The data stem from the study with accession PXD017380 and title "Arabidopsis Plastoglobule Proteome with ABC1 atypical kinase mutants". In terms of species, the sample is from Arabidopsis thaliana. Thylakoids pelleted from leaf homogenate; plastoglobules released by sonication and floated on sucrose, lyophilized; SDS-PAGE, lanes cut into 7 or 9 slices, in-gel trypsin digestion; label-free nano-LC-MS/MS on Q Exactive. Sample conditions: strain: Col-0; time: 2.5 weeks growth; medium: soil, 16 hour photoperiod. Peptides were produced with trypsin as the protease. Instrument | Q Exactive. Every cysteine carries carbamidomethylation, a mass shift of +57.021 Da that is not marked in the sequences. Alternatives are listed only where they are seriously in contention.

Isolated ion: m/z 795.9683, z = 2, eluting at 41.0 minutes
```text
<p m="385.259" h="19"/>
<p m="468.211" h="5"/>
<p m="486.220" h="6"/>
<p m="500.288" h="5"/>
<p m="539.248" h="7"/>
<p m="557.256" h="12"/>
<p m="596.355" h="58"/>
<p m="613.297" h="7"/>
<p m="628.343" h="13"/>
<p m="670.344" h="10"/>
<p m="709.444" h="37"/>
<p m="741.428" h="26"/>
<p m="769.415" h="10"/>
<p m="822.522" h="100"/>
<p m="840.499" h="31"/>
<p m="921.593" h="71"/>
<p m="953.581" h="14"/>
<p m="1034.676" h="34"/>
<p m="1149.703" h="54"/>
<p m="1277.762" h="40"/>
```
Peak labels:
- 596.355: y6
- 709.444: y7 +I
- 822.522: y8 +I
- 921.593: y9 +V
- 1034.676: y10 +L
- 1149.703: y11 +D
- 1277.762: y13 +GA
- 557.256: b6
- 670.344: b7 +L
- 769.415: b8 +V
- 539.248: b6-H2O
Putative peptide: ALEGADLVIIPAGVPR (prob. 90%)
Formula: C72H123N19O21
Monoisotopic mass: 1589.9141 Da
Error: +5.0 ppm
Matched intensity: 77%
Bonds covered: 7 of 15
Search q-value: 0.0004
Residues whose order the peaks leave open: A1-E3, G4-A5, P11-R16